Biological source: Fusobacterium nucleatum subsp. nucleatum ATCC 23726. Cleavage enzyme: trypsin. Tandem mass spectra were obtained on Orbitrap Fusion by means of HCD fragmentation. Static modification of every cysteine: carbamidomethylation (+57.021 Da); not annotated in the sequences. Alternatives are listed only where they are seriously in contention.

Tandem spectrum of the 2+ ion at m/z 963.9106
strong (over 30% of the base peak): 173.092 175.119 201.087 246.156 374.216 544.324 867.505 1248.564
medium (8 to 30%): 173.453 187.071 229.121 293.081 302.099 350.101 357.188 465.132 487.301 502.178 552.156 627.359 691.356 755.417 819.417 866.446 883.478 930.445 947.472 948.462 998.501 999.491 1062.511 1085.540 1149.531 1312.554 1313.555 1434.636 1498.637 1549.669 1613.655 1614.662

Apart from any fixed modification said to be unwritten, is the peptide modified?
Yes - dioxidation on M7 and oxidation on M12.

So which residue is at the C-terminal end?
Arginine, symbol R.

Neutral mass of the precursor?
Multiplying (m/z − 1.00728) by 2 gives a neutral mass of 1925.807 Da.

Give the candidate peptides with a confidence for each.
AEIDGEM(diox)SDQQM(ox)GLQAR, 0.90

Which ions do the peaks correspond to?
173.092 (a2), 175.119 (y1), 187.071 (int GE), 201.087 (b2), 229.121 (int ID), 246.156 (y2), 293.081 (int EM(diox)), 302.099 (int DGE), 350.101 (int GEM(diox)), 357.188 (y3-NH3), 374.216 (y3), 465.132 (int DGEM(diox)), 487.301 (y4), 544.324 (y5), 627.359 (y6-CH4SO), 691.356 (y6), 755.417 (y7-CH4SO), 819.417 (y7), 883.478 (y8-CH4SO), 930.445 (y8-NH3), 947.472 (y8), 998.501 (y9-CH4SO), 1062.511 (y9), 1085.540 (y10-CH4SO), 1149.531 (y10), 1248.564 (y11-CH4SO), 1312.554 (y11), 1313.555 (y11 iso1), 1434.636 (y13-CH4SO), 1498.637 (y13), 1613.655 (y14), 1614.662 (y14 iso1)

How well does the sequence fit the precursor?
The error is -1.5 ppm relative to the theoretical m/z of 963.9120.

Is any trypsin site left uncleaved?
No missed cleavages.

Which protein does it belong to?
Protein RecA (recA, Q8RFY0), residues 167 to 183.